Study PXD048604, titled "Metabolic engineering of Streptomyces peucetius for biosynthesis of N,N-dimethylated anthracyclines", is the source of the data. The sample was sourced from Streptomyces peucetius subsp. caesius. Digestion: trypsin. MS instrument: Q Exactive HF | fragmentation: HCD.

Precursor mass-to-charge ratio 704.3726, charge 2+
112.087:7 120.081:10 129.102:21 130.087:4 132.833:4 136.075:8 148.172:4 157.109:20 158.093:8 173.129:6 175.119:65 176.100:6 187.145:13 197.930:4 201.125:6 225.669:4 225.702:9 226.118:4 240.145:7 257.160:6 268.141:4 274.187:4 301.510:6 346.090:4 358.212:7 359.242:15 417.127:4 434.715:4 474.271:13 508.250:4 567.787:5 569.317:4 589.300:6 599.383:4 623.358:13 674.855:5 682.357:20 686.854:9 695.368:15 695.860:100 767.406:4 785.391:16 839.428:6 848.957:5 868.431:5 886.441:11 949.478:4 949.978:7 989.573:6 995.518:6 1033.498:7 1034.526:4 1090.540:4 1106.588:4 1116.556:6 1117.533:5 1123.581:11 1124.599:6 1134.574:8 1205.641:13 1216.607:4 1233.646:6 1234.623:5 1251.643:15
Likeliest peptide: RQGAGVSETFTVR [confident]
PTMs: none; Molecular formula: C59H98N20O20; Monoisotopic mass: 1406.7266 Da; Precursor mass error: +2.9 ppm; Intensity explained: 63%; Bonds covered: 9 of 12; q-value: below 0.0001; Source protein: Large ribosomal subunit protein bL19 (rplS, A0ABY6ICF9); Protein positions: 50-62; Residues whose order the peaks leave open: G3-A4, G5-V6, S7-E8
Identified fragments: precursor-NH3++ at 695.86; y1 at 175.12; y1-H2O at 157.11; b8 at 785.39; precursor-H2O++ at 695.37; y12 at 1251.64; y5 at 623.36; y11 at 1123.58; b9 at 886.44; Imm-F at 120.08; y1-NH3 at 158.09; b11 at 1134.57; y3-NH3 at 358.21; Imm-R-NH3 at 112.09; b10 at 1033.50; int. TV at 201.13; b11-H2O at 1116.56; y2-NH3 at 257.16; y9 at 995.52; b12 at 1233.65; y7 at 839.43; int. TV-CO at 173.13; b11-NH3 at 1117.53; b11++ at 567.79; b9-H2O at 868.43; y12-NH3 at 1234.62; b10-H2O++ at 508.25; b12-NH3 at 1216.61; b9-H2O++ at 434.72; b2-NH3 at 268.14; y2 at 274.19; b6 at 569.32